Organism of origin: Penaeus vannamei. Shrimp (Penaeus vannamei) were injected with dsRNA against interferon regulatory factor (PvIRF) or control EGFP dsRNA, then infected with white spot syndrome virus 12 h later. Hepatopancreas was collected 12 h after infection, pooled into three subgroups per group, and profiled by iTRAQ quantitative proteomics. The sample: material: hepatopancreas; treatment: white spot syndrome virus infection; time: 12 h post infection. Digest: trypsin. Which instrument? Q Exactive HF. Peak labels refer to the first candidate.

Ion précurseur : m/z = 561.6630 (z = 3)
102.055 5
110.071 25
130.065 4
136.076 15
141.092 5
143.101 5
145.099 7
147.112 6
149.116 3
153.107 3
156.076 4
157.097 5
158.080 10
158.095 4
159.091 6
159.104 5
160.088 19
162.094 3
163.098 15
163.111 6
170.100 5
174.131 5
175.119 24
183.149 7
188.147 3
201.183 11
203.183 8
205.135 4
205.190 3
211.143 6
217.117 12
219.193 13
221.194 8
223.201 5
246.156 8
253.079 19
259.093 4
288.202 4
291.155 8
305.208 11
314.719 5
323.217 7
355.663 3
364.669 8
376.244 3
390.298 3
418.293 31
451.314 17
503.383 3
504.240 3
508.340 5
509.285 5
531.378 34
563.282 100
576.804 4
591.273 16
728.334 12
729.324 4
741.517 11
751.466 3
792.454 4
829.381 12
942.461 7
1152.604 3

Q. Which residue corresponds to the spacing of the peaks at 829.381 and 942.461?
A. The observed gap, 113.080, agrees with the residue mass of leucine or isoleucine (L/I), 113.084.

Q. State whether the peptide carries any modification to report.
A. Yes, it has an iTRAQ 8-plex tag on the N-terminus.

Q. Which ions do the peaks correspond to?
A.
- y1, 175.12
- y2, 246.16
- y4, 504.24
- y5, 591.27
- y6, 728.33
- y6 2+, 364.67
- y7, 829.38
- y8, 942.46
- y10, 1152.60
- y10 2+, 576.80
- b1, 418.29
- b2, 531.38
- b4, 741.52
- y1-NH3, 158.10
- y6-H2O 2+, 355.66
- a1, 390.30
- a2, 503.38
- immonium E, 102.06
- immonium H, 110.07

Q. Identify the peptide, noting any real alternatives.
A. [+304.2054]-LLPLLTHSEEAR
Confidence: 99%

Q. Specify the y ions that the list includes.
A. y1, y2, y4, y5, y6, y7, y8 and y10.

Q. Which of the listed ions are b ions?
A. b1, b2 and b4.

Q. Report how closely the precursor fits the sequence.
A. Taking 561.6629 as the calculated m/z, the error equals +0.1 ppm.

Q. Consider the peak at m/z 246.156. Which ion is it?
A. m/z 246.156 represents y2, namely the last 2 residues (AR), charge 1+.